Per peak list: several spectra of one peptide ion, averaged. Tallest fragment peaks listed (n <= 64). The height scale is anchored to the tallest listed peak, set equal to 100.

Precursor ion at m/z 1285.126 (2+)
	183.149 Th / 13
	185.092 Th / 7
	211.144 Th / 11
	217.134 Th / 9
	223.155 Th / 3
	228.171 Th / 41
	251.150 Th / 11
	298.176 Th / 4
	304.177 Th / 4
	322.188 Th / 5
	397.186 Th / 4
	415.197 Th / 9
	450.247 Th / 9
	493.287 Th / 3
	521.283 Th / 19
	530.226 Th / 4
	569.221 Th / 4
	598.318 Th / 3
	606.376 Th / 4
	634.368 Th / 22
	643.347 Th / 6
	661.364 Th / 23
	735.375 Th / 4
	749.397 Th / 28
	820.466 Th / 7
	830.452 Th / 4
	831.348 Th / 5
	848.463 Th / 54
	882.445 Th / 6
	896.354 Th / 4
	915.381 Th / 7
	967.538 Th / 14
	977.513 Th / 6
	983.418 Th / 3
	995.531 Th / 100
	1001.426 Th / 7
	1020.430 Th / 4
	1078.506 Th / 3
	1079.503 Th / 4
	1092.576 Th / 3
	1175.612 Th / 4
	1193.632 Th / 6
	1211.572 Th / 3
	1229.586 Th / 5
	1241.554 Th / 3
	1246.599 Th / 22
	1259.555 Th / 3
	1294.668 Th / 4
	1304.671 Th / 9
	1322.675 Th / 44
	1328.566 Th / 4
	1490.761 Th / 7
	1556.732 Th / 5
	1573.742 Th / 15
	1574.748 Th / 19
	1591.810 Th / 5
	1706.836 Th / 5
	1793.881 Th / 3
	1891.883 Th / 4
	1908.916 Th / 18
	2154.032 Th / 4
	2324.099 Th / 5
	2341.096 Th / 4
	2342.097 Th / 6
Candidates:
  HLAGAAIDVFPTEPATN(deam)SDPFTSPL 0.99
Matched intensity: 69%
Cleavages seen: 17 of 24
Order not shown by the fragments: H1-L2, G4-A5, P14-A15, P20-S23, P24-L25
Ion assignments:
ion	m/z
b10	995.531
b9	848.463
b13	1322.675
b8	749.397
y6	661.364
b7	634.368
b6	521.283
b19	1908.916
a10	967.538
b2	251.150
y2-H2O	211.144
b13-H2O	1304.671
b5	450.247
a9	820.466
b15	1490.761
internal-SP	185.092
b12	1193.632
b10-H2O	977.513
b23 M+1	2342.097
y6-H2O	643.347
b16	1591.810
b17	1706.836
b23-NH3	2324.099
b3	322.188
b19-NH3	1891.883
b9-H2O	830.452
y10	1079.503
a13	1294.668
b12-H2O	1175.612
b3-H2O	304.177
y3-H2O	298.176
a7	606.376
b23	2341.096
a2	223.155
b11	1092.576
a6	493.287
b18	1793.881

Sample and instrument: The sample originates from Escherichia coli. MS/MS fragmentation: HCD.